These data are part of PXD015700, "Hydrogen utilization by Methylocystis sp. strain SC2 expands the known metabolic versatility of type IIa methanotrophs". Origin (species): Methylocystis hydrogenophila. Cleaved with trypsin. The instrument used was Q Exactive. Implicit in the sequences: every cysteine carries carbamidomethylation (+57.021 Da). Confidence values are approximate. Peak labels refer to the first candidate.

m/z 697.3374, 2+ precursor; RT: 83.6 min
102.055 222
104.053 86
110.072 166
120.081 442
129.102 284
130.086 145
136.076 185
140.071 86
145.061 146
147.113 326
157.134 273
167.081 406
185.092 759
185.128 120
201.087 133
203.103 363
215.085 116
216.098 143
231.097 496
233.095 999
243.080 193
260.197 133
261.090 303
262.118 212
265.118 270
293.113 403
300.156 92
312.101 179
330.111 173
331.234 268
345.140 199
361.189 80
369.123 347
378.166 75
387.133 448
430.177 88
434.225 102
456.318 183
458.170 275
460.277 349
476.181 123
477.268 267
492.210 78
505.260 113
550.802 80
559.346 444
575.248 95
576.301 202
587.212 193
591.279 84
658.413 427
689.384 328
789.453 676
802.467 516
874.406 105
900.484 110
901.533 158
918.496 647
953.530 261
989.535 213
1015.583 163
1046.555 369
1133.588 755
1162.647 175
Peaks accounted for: 147.113 y1 +K, 260.197 y2 +L, 331.234 y3 +A, 460.277 y4 +E, 559.346 y5 +V, 658.413 y6 +V, 789.453 y7 +M, 918.496 y8 +E, 989.535 y9 +A, 1046.555 y10 +G, 1133.588 y11 +S, 261.090 b2 +EM, 476.181 b5 +SGA, 129.102 y1-H2O, 130.086 y1-NH3, 900.484 y8-H2O, 243.080 b2-H2O, 330.111 b3-H2O, 387.133 b4-H2O, 458.170 b5-H2O, 587.212 b6-H2O, 102.055 a1, 233.095 a2, 145.061 int(SG), 157.134 int(AL-CO), 185.128 int(AL), 201.087 int(AE), 216.098 int(SGA), 300.156 int(VEA), 345.140 int(SGAE), 104.053 Imm-M
Candidates:
- EMSGAEMVVEALK: 99%
Formula: C58H100N14O21S2
Error: -1.9 ppm
Neutral mass: 1392.660 Da
Residues the ladder does not order: E1-M2
Probably mixed in: TEFNVILAATGEK (2+, m/z 696.87): 231.097 b2, 378.166 b3, 434.225 y4, 492.210 b4, 505.260 y5, 576.301 y6, 591.279 b5, 689.384 y7, 802.467 y8, 901.533 y9, 1015.583 y10, 1162.647 y11